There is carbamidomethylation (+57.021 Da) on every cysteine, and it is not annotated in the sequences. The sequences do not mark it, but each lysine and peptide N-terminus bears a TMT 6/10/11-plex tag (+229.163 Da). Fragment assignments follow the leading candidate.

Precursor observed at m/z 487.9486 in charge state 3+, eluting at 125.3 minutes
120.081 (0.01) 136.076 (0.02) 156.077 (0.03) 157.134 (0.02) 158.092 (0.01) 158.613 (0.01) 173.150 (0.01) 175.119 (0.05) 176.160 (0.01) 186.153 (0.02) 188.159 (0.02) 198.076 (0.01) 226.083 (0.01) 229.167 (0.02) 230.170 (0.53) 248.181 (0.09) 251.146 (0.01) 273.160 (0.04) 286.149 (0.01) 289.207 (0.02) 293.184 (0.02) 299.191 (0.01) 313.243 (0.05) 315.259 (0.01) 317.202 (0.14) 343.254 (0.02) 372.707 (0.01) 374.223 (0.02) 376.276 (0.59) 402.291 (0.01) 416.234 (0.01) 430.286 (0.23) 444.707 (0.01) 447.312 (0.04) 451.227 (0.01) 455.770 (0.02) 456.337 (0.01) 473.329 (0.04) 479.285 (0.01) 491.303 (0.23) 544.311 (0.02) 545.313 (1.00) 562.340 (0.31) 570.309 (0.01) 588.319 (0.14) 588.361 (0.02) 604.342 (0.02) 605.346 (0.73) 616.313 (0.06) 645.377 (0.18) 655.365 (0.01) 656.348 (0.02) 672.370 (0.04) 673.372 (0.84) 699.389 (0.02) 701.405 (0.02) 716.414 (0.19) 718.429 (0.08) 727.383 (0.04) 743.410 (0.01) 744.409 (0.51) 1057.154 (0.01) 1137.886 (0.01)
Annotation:
intact tag	230.170
a1	289.207
b1	317.202
y1	376.276
a2	402.291
b2	430.286
y2	491.303
b3	545.313
y3-NH3	588.319
y3	605.346
a4	645.377
b4-H2O	655.365
b4-NH3	656.348
b4	673.372
y4-NH3	701.405
a5	716.414
y4	718.429
b5-NH3	727.383
b5	744.409
Putative IDs:
  SLDQAINDK: 0.99
Modified residues: only the fixed ones
Formula: C57[13C]8H110N14[15N]2O21
Precursor error: -0.1 ppm
Share of listed intensity explained: 82%
Cleavages seen: 8 of 8
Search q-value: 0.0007
Source protein: Structural maintenance of chromosomes protein 3 (SMC3, Q9UQE7)
Protein positions: 401-409
Order taken from the database: none

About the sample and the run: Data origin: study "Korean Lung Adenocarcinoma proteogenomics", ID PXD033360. Sample from Homo sapiens. Recorded for this sample: material: lung tissue; clinical group: never-smoker lung adenocarcinoma without EGFR or ALK alteration; extract: tryptic peptides, high-pH reversed-phase fraction, global proteome; fraction: 12. The peptides result from digestion with trypsin. How were the spectra acquired? On Q Exactive, using HCD.